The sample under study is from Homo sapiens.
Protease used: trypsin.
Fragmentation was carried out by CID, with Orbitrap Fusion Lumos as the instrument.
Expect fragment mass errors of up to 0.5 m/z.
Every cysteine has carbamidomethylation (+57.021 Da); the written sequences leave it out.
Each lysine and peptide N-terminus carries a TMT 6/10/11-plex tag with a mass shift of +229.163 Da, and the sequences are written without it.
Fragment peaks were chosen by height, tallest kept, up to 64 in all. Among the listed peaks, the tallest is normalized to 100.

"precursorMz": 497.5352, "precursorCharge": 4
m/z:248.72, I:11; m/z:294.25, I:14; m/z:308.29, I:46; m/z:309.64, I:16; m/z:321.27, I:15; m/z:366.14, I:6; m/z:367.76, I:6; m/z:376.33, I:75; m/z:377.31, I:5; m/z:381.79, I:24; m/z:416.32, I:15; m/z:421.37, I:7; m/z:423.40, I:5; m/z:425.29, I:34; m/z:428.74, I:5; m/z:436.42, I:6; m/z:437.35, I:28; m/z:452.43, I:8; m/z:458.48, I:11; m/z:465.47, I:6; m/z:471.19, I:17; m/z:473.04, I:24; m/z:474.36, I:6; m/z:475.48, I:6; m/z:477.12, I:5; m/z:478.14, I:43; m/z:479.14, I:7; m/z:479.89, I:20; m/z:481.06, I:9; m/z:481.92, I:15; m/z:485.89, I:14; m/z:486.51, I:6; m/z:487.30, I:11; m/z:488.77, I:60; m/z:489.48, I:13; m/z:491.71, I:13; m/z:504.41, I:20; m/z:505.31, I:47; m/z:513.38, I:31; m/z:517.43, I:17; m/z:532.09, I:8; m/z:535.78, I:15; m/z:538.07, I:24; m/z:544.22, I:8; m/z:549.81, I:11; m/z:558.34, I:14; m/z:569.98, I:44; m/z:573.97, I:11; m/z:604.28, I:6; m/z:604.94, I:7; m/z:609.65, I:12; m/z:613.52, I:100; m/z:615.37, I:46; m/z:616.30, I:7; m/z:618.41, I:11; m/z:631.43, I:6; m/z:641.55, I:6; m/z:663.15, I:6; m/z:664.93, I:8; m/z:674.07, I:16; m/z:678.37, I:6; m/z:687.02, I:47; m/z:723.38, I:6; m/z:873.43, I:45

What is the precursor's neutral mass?
1986.112 Da [(m/z − 1.00728) × 4].

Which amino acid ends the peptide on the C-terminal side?
Lysine [K].

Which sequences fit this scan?
TFHFSLALAEHQK, almost certain, 99%

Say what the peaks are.
308.29 b3++, 321.27 y3++, 376.33 y1, 377.31 y1 isotope, 381.79 b4++, 421.37 y5++, 425.29 b5++, 458.48 y10+++, 473.04 b6-H2O++, 478.14 y6++ or b2, 481.92 b6++, 487.30 y2-NH3, 504.41 y2, 513.38 y7++, 517.43 b7++, 569.98 y8++, 573.97 b8++, 609.65 b9++, 613.52 y9++, 615.37 b3, 616.30 b3 isotope, 641.55 y3, 674.07 b10++, 687.02 y10++

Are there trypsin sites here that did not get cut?
Missed cleavages: none.

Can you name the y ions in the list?
y1, y2, y3, y5, y7, y8, y9 and y10.

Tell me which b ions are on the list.
b3, b4, b5, b6, b7, b8, b9 and b10.

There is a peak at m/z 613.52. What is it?
The ion at m/z 613.52 is y9++, corresponding to the last 9 residues (SLALAEHQK), charge 2+.